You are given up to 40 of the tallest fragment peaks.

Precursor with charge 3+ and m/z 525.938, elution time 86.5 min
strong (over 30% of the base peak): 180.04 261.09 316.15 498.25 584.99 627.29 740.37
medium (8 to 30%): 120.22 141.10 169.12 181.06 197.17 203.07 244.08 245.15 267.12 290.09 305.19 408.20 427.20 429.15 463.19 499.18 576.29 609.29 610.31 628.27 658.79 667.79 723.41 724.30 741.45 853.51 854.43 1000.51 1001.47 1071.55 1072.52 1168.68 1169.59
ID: IM(ox)FPAFLLEAHRD
Confidence: 0.99
Mods: oxidation on M2 | Calculated monoisotopic mass: 1574.7915 Da | Backbone bonds with an ion: 10 of 12 | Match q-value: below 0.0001 | Measured neutral mass: 1574.792 Da
Matched peaks: y2 at 290.09, y3 at 427.20, y4 at 498.25, y5 at 627.29, y6 at 740.37, y7 at 853.51, y8 at 1000.51, y9 at 1071.55, y10 at 1168.68, y10++ at 584.99, y11++ at 658.79, b2 at 261.09, b3 at 408.20, b5 at 576.29, y5-H2O at 609.29, immonium F at 120.22, y4 isotope at 499.18, y5 isotope at 628.27, y6 isotope at 741.45, y7 isotope at 854.43, y8 isotope at 1001.47, y9 isotope at 1072.52, y10 isotope at 1169.59

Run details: The sample analysed here came from Mycolicibacterium smegmatis. Experimental condition: material: whole cells; medium: Middlebrook 7H9; time: mid-exponential phase (OD600 0.8); genotype: nagA deletion mutant. Proteins were proteolysed with trypsin. The peptides were measured on Orbitrap Fusion. Low-resolution MS/MS; allow 0.5 m/z on fragment masses.